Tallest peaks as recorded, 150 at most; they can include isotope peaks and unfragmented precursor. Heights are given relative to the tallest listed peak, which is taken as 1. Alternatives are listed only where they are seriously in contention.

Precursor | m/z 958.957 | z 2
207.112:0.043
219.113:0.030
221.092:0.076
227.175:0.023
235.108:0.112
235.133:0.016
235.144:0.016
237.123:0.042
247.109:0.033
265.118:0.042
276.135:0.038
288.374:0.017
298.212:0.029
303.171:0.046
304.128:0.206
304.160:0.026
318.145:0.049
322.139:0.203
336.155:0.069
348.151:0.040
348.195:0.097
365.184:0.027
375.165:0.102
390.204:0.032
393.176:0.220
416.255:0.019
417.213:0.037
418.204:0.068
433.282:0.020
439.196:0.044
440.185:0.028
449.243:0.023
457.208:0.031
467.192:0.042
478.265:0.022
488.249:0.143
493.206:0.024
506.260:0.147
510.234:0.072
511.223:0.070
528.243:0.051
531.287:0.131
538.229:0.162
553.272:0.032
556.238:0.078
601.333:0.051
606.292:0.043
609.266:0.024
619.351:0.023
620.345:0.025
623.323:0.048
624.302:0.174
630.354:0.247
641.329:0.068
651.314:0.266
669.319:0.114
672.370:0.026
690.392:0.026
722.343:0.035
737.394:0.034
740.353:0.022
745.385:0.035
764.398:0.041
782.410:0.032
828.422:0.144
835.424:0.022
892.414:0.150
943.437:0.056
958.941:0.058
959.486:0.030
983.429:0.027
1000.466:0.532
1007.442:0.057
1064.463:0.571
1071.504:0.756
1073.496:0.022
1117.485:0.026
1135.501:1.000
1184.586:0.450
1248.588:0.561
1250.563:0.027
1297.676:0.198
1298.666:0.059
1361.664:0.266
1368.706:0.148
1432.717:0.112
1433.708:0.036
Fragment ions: 207.112 int(YA-CO), 221.092 b2, 227.175 int(LI), 235.108 int(YA), 237.123 int(TY-CO), 247.109 int(TY-H2O), 265.118 int(TY), 298.212 int(ALI), 304.128 b3-H2O, 304.160 y2, 318.145 int(TYA-H2O), 322.139 b3, 336.155 int(TYA), 393.176 int(GTYA), 418.204 y3, 467.192 b4-H2O, 528.243 a5, 531.287 y4, 538.229 b5-H2O, 556.238 b5, 630.354 y5, 641.329 a6, 651.314 b6-H2O, 669.319 b6, 745.385 y6, 764.398 b7-H2O, 782.410 b7, 828.422 y7-CH4SO, 835.424 b8-H2O, 892.414 y7, 1000.466 y9-CH4SO, 1007.442 y8, 1064.463 y9, 1071.504 y10-CH4SO, 1117.485 y10-H2O, 1135.501 y10, 1184.586 y11-CH4SO, 1248.588 y11, 1297.676 y12-CH4SO, 1361.664 y12, 1368.706 y13-CH4SO, 1432.717 y13, 1433.708 y13 13C
Candidates, best first:
1. YGTYALIAGDM(ox)DVLNER	firm, 99%
Chemical formula: C83H129N21O29S; Monoisotopic mass: 1915.8986 Da; Intensity explained: 79%; Bonds covered: 14 of 16; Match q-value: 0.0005; Measured neutral mass: 1915.899 Da; Stretches of unproven order: Y1-G2, E16-R17

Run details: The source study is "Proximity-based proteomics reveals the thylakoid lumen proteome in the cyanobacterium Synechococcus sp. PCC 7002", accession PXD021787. Species listed for the study: Synechococcus sp. and Picosynechococcus sp. PCC 7002. Recorded for this sample: strain: PCC 7002; material: cells; medium: A+ medium, 37 °C, continuous light; treatment: biotin-phenol 2.5 mM 30 min then H2O2 10 mM 1 min (APEX2 labelling); extract: streptavidin enrichment of biotinylated proteins, on-bead trypsin digest. Peptides were produced with trypsin as the protease. Measured on Q Exactive HF-X. Where isotope peaks gave a fragment's charge, it was converted to its singly charged m/z.